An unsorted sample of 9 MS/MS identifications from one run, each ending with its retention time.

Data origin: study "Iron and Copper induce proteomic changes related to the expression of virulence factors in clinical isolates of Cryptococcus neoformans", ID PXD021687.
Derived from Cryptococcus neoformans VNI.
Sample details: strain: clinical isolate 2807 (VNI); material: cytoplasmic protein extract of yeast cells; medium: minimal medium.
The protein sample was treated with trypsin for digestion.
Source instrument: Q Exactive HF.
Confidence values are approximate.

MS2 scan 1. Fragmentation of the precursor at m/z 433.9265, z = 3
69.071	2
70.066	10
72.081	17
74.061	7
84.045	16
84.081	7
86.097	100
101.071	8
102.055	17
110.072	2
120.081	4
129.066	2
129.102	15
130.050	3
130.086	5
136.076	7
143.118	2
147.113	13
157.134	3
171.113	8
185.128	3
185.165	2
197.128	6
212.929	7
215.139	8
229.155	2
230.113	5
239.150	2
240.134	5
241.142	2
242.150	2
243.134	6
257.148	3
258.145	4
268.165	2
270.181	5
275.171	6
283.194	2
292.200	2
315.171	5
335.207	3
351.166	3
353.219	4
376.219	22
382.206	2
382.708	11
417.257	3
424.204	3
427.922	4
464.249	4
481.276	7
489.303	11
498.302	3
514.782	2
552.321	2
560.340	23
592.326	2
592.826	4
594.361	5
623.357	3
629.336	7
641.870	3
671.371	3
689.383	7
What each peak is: 147.113 = y1, 74.061 = y1++, 275.171 = y2, 376.219 = y3, 489.303 = y4, 560.340 = y5, 689.383 = y6, 498.302 = b4, 129.102 = y1-H2O, 130.086 = y1-NH3, 258.145 = y2-NH3, 671.371 = y6-H2O, 239.150 = b2-H2O, 240.134 = b2-NH3, 120.081 = b2-H2O++, 353.219 = b3-NH3, 481.276 = b4-NH3, 241.142 = b4-NH3++, 594.361 = b5-NH3, 101.071 = a1, 427.922 = precursor-H2O+++, 157.134 = int. AI-CO, 185.128 = int. AI, 197.128 = int. IT-H2O, 215.139 = int. IT, 230.113 = int. TQ, 242.150 = int. LQ, 243.134 = int. LE, 84.045 = Imm-E-H2O, 84.081 = Imm-K-NH3, 86.097 = Imm-L/I, 102.055 = Imm-E
First choice: QKLQLEAITQK (99%)
Elution time: 45.5 minutes

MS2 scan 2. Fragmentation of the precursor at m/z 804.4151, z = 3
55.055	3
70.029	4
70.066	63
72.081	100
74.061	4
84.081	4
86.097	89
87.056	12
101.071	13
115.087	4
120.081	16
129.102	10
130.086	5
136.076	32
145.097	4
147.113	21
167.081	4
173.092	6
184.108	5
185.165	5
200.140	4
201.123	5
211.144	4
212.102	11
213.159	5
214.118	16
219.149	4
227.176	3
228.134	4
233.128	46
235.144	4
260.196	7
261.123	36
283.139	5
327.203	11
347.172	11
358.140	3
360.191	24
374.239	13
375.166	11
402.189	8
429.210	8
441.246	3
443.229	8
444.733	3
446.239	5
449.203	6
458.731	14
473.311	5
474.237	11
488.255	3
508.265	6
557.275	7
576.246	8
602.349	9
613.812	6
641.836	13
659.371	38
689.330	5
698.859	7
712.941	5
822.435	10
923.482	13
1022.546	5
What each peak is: 147.113 = y1, 74.061 = y1++, 260.196 = y2, 374.239 = y3, 473.311 = y4, 602.349 = y5, 659.371 = y6, 822.435 = y7, 923.482 = y8, 1022.546 = y9, 641.836 = y11++, 698.859 = y12++, 173.092 = b2, 429.210 = b4, 576.246 = b5, 689.330 = b6, 129.102 = y1-H2O, 130.086 = y1-NH3, 283.139 = b3-H2O, 145.097 = a2, 184.108 = int. NP-CO, 185.165 = int. LV-CO, 200.140 = int. LN-CO, 201.123 = int. VT, 212.102 = int. NP, 213.159 = int. LV, 214.118 = int. VN, 228.134 = int. LN, 233.128 = int. PY-CO, 261.123 = int. PY, 327.203 = int. NLV, 360.191 = int. PYV, 375.166 = int. NPY, 441.246 = int. NLVN, 449.203 = int. YGEV, 474.237 = int. VNPY, 488.255 = int. M[Oxidation]LNL, 70.066 = Imm-P, 72.081 = Imm-V, 84.081 = Imm-K-NH3, 86.097 = Imm-L/I, 87.056 = Imm-N, 101.071 = Imm-Q, 136.076 = Imm-Y
First choice: ATQQM[Oxidation]LNLVNPYVTYGEVNLK (99%)
Elution time: 105.8 minutes

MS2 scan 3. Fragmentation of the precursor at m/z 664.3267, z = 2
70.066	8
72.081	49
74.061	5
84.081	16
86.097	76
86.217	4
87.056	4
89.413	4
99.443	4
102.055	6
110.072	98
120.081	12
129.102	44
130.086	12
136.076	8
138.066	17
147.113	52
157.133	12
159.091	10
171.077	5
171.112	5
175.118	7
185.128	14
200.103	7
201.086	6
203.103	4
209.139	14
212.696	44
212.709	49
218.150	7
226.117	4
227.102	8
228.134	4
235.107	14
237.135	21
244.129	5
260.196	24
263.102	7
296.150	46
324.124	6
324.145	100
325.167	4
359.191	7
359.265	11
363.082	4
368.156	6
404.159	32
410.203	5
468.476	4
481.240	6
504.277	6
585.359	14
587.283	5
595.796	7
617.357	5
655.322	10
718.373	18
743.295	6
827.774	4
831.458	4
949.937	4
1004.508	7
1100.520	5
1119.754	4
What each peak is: 147.113 = y1, 260.196 = y2, 359.265 = y3, 585.359 = y5, 1004.508 = y9, 595.796 = y10++, 324.145 = b2, 743.295 = b6, 129.102 = y1-H2O, 130.086 = y1-NH3, 587.283 = y10-NH3++, 296.150 = a2, 655.322 = precursor-H2O++, 203.103 = int. TT, 227.102 = int. PE, 70.066 = Imm-P, 72.081 = Imm-V, 74.061 = Imm-T, 84.081 = Imm-K-NH3, 86.097 = Imm-L/I, 102.055 = Imm-E, 110.072 = Imm-H, 159.091 = Imm-W
First choice: HWGC[Carbamidomethyl]TTPEVIK (99%)
Elution time: 46.6 minutes

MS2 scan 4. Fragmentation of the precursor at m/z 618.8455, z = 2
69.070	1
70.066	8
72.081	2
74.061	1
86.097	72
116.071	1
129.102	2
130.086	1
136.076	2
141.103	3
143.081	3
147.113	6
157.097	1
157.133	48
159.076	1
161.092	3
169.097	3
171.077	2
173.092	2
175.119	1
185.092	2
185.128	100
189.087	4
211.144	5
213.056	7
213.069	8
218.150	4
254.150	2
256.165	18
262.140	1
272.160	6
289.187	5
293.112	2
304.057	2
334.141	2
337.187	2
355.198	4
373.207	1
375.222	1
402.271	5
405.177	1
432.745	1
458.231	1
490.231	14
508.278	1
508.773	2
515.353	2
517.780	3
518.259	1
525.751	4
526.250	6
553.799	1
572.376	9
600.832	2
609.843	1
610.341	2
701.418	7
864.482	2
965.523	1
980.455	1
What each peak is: 147.113 = y1, 218.150 = y2, 289.187 = y3, 402.271 = y4, 515.353 = y5, 572.376 = y6, 701.418 = y7, 864.482 = y8, 432.745 = y8++, 965.523 = y9, 185.128 = b2, 272.160 = b3, 373.207 = b4, 129.102 = y1-H2O, 130.086 = y1-NH3, 517.780 = y10-H2O++, 254.150 = b3-H2O, 355.198 = b4-H2O, 518.259 = b5-H2O, 157.133 = a2, 609.843 = precursor-H2O++, 143.081 = int. AA, 159.076 = int. AS, 161.092 = int. ST-CO, 171.077 = int. ST-H2O, 189.087 = int. ST, 256.165 = int. LAA, 293.112 = int. YE, 74.061 = Imm-T, 86.097 = Imm-L/I, 136.076 = Imm-Y, 610.341 = precursor-H2O++ 13C
First choice: IASTYEGILAAK (99%)
Elution time: 70.7 minutes

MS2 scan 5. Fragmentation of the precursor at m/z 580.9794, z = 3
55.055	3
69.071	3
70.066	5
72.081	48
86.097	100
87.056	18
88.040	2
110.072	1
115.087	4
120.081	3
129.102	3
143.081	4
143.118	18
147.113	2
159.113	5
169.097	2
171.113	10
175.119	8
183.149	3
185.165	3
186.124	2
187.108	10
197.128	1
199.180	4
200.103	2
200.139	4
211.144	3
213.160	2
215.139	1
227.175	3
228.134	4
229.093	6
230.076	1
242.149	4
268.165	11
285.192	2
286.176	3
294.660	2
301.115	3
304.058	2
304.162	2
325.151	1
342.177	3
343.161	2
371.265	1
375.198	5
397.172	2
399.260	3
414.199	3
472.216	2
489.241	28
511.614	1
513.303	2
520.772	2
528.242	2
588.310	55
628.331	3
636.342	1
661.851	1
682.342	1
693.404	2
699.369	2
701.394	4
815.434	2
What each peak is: 175.119 = y1, 304.162 = y2, 375.198 = y3, 489.241 = y4, 588.310 = y5, 294.660 = y5++, 701.394 = y6, 815.434 = y7, 187.108 = b2, 286.176 = b3, 399.260 = b4, 513.303 = b5, 628.331 = b6, 699.369 = b7, 472.216 = y4-NH3, 169.097 = b2-H2O, 268.165 = b3-H2O, 682.342 = b7-NH3, 159.113 = a2, 371.265 = a4, 185.165 = int. VL-CO, 200.139 = int. LN-CO, 213.160 = int. VL, 228.134 = int. LN, 229.093 = int. NN, 230.076 = int. ND, 301.115 = int. NDA, 342.177 = int. LNN, 343.161 = int. LND, 414.199 = int. LNDA, 72.081 = Imm-V, 86.097 = Imm-L/I, 87.056 = Imm-N, 88.040 = Imm-D
First choice: VSVLNDALNNIVNAER (99%)
Elution time: 110.4 minutes

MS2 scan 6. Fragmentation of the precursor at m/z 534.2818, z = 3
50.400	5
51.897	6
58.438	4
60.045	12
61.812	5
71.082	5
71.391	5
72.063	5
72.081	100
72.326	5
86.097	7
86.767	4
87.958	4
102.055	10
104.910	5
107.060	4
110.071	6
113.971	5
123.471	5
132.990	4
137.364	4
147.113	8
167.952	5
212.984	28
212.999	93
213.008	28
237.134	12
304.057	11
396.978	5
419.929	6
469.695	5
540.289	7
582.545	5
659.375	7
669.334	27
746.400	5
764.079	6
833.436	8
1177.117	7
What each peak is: 147.113 = y1, 659.375 = y6, 746.400 = y7, 833.436 = y8, 237.134 = b2, 540.289 = b5, 669.334 = b6, 60.045 = Imm-S, 72.081 = Imm-V, 86.097 = Imm-L/I, 102.055 = Imm-E, 110.071 = Imm-H
First choice: HVVFGEVSSGQDLVK (99%)
Elution time: 64.5 minutes

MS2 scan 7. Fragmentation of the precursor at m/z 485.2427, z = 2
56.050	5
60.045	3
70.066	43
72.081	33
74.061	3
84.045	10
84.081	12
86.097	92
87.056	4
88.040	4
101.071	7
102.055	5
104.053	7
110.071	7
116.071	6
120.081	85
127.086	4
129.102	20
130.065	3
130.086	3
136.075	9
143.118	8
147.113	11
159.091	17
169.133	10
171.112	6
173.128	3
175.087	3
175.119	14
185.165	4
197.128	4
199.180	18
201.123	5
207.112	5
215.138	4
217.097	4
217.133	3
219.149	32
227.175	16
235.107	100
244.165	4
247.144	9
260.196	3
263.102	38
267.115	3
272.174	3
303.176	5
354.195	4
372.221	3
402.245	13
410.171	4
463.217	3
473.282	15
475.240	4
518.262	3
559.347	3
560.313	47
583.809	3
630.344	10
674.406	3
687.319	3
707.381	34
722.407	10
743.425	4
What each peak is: 175.119 = y1, 303.176 = y2, 402.245 = y3, 473.282 = y4, 560.313 = y5, 707.381 = y6, 354.195 = y6++, 263.102 = b2, 410.171 = b3, 88.040 = a1, 235.107 = a2, 143.118 = int. AV-CO, 171.112 = int. AV, 60.045 = Imm-S, 72.081 = Imm-V, 84.045 = Imm-Q-NH3, 101.071 = Imm-Q, 120.081 = Imm-F
First choice: DFFSAVQR (99%)
Elution time: 77.8 minutes

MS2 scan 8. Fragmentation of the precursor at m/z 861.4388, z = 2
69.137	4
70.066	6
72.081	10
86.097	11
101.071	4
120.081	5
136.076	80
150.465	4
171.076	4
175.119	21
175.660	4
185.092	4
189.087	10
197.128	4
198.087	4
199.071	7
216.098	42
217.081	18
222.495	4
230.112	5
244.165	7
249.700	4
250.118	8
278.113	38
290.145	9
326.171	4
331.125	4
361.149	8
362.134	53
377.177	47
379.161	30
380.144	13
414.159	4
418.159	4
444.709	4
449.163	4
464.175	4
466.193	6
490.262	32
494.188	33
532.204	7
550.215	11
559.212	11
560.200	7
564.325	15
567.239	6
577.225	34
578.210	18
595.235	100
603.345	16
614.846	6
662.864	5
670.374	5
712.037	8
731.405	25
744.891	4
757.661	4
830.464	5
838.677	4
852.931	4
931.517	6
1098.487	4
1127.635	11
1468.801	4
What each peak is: 175.119 = y1, 290.145 = y2, 377.177 = y3, 490.262 = y4, 603.345 = y5, 731.405 = y6, 830.464 = y7, 931.517 = y8, 1127.635 = y10, 564.325 = y10++, 614.846 = y11++, 217.081 = b2, 380.144 = b3, 494.188 = b4, 595.235 = b5, 662.864 = y12-H2O++, 744.891 = y13-NH3++, 199.071 = b2-H2O, 362.134 = b3-H2O, 577.225 = b5-H2O, 578.210 = b5-NH3, 189.087 = a2, 466.193 = a4, 567.239 = a5, 852.931 = precursor-NH3++, 197.128 = int. PV, 198.087 = int. NT-H2O, 216.098 = int. NT, 250.118 = int. YN-CO, 278.113 = int. YN, 361.149 = int. TYN-H2O, 379.161 = int. TYN, 70.066 = Imm-P, 72.081 = Imm-V, 86.097 = Imm-L/I, 101.071 = Imm-Q, 136.076 = Imm-Y
First choice: DTYNTPVTVQILSDR (99%)
Elution time: 96.5 minutes

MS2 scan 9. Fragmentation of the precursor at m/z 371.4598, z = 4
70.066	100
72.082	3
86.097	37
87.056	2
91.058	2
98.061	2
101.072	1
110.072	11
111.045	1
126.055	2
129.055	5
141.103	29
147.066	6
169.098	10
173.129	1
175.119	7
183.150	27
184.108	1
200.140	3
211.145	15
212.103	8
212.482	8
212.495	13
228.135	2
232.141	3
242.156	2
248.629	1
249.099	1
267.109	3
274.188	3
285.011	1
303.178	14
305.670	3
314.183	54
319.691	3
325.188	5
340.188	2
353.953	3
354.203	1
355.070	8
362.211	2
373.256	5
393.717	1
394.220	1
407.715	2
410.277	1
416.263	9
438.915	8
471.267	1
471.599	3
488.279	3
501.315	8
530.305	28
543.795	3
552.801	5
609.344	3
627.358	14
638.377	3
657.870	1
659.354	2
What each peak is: 175.119 = y1, 274.188 = y2, 373.256 = y3, 501.315 = y4, 638.377 = y5, 319.691 = y5++, 488.279 = y8++, 552.801 = y9++, 609.344 = y10++, 657.870 = y11++, 438.915 = y11+++, 471.267 = y12+++, 169.098 = b2, 543.795 = y9-H2O++, 141.103 = a2, 200.140 = int. QV-CO, 228.135 = int. QV, 249.099 = int. EH-H2O, 267.109 = int. EH, 340.188 = int. PIE, 70.066 = Imm-P, 72.082 = Imm-V, 86.097 = Imm-L/I, 101.072 = Imm-Q, 110.072 = Imm-H
First choice: APPIEHSIHQVVR (99%)
Apparently also in the isolation window: LPNIAGR [z=2] - 211.145 = b2, 232.141 = y2, 303.178 = y3, 325.188 = b3, 416.263 = y4, 530.305 = y5, 627.358 = y6
Elution time: 39.2 minutes